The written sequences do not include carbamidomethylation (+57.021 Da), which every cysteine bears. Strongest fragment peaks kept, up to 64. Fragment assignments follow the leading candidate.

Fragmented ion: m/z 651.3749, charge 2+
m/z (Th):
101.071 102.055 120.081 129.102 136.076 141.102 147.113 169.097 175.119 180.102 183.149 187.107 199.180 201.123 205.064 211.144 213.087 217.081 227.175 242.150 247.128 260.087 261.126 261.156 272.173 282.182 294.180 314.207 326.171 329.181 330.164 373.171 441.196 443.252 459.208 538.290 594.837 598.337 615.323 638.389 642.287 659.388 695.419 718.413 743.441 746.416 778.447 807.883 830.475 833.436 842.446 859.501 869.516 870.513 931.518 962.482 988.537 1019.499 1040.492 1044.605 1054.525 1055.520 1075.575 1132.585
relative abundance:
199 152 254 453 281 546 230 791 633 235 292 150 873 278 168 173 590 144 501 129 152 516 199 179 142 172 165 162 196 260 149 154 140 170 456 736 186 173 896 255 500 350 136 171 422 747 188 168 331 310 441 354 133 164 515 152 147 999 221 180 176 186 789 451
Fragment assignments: 175.119 (y1+ +R) | 659.388 (y6+) | 746.416 (y7+ +S) | 859.501 (y8+ +L) | 988.537 (y9+ +E) | 1075.575 (y10+ +S) | 538.290 (y10++) | 594.837 (y11++ +L) | 227.175 (b2+ +LL) | 314.207 (b3+ +S) | 443.252 (b4+ +E) | 199.180 (a2+) | 330.164 (internal LSE) | 102.055 (E immonium)
Candidate sequences:
  LLSELSGGELKR (high)
Chemical formula: C56H100N16O19; Monoisotopic mass: 1300.7351 Da; Precursor mass error: +0.1 ppm; Explained intensity: 29%; Cleavages seen: 7 of 11; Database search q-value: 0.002; Residues the ladder does not order: G7-K11
Apparently also in the isolation window: KAEPVLGM[Oxidation]PDLD, charge 2, m/z 650.82; its peaks: 247.128 (y2+) | 329.181 (b3+) | 459.208 (y4+) | 638.389 (b6+) | 842.446 (b8+) | 1054.525 (b10+)

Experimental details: Experimental condition: organism: Synechococcus; treatment: uninfected. Peptides were generated by digestion with trypsin. Precursors were fragmented using HCD; instrument: Q Exactive.